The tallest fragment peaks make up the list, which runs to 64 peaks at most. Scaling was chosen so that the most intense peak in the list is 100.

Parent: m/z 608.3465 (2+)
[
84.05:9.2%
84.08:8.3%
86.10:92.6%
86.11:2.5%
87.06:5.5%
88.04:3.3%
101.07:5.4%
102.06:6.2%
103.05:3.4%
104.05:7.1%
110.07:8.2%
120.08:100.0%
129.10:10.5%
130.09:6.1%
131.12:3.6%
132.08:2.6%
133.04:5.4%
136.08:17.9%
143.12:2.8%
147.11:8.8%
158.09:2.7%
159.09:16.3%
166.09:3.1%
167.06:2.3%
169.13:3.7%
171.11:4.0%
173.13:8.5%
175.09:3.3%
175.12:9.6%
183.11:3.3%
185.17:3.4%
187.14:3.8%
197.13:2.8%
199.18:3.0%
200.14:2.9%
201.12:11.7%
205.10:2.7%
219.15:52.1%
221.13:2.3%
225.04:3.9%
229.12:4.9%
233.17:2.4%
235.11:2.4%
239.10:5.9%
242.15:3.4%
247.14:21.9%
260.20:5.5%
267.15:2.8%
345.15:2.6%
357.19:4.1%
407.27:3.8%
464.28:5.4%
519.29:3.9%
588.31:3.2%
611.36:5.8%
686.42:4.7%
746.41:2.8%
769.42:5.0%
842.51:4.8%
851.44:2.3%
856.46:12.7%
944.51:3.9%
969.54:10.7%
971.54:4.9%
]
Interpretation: FVISSAFGFLK
Confidence: 0.99
Next best: n/a
PTMs: none
Chemical formula: C61H90N12O14
Monoisotopic mass: 1214.6699 Da
Explained intensity: 64%
Bonds covered: 8 of 10
Measured neutral mass: 1214.678 Da
Interpreted peaks: immonium K-NH3 84.08, immonium L/I 86.10, immonium F 120.08, y1-H2O 129.10, y1-NH3 130.09, y1 147.11, int IS-CO 173.13, int IS-H2O 183.11, int IS 201.12, int FG 205.10, a2 219.15, b2 247.14, y2 260.20, y3 407.27, y4 464.28, y5 611.36, y7 769.42, y8 856.46, y9 969.54

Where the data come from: Digestion enzyme: trypsin. For these spectra the fragmentation method was HCD.